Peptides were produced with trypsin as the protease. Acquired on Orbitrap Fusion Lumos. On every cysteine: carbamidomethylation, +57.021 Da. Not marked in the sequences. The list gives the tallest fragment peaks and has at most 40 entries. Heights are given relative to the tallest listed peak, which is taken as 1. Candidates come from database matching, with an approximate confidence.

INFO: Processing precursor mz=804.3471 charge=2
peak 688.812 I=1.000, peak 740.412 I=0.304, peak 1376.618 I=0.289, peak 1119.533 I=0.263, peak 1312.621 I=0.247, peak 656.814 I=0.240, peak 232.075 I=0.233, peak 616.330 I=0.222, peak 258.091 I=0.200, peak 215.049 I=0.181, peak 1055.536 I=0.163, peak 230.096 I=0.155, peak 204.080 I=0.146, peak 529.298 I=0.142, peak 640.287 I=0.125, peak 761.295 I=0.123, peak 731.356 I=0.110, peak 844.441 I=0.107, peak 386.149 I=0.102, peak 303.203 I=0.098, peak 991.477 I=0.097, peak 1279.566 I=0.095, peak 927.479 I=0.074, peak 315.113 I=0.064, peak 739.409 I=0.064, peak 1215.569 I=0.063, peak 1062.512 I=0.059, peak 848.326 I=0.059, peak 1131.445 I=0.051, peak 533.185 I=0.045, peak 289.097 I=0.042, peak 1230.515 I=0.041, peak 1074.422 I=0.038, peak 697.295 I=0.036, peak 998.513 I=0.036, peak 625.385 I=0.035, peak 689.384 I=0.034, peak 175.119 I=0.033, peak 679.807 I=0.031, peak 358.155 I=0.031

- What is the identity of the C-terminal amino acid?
  Lysine [K].

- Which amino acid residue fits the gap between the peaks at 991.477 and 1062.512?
  It works out to 71.035, which fits alanine (A) (residue mass 71.037).

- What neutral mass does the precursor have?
  The expression (m/z − 1.00728) × 2 evaluates to 1606.680 Da.

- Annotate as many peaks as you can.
  204.080	a(2)
230.096	int. CP-CO
232.075	b(2)
258.091	int. CP
289.097	int. CGA
303.203	y(3)
315.113	int. PCG
386.149	int. PCGA
529.298	y(5)
533.185	int. PCGAM(ox)
616.330	y(6)
640.287	y(12)^2+
656.814	y(13)-CH4SO^2+
679.807	y(13)-H2O^2+
688.812	y(13)^2+
731.356	y(7)
844.441	y(8)
927.479	y(9)-CH4SO
991.477	y(9)
998.513	y(10)-CH4SO
1055.536	y(11)-CH4SO
1062.512	y(10)
1119.533	y(11)
1215.569	y(12)-CH4SO
1279.566	y(12)
1312.621	y(13)-CH4SO
1376.618	y(13)

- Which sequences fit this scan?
  1) ACPCGAM(ox)LDSPEGVK | 0.99

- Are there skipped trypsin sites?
  There are none.

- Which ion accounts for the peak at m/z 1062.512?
  That's y(10) at m/z 1062.512, in other words the last 10 residues (AMLDSPEGVK), charge 1+.

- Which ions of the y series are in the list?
  y3, y5, y6, y7, y8, y9, y10, y11, y12 and y13.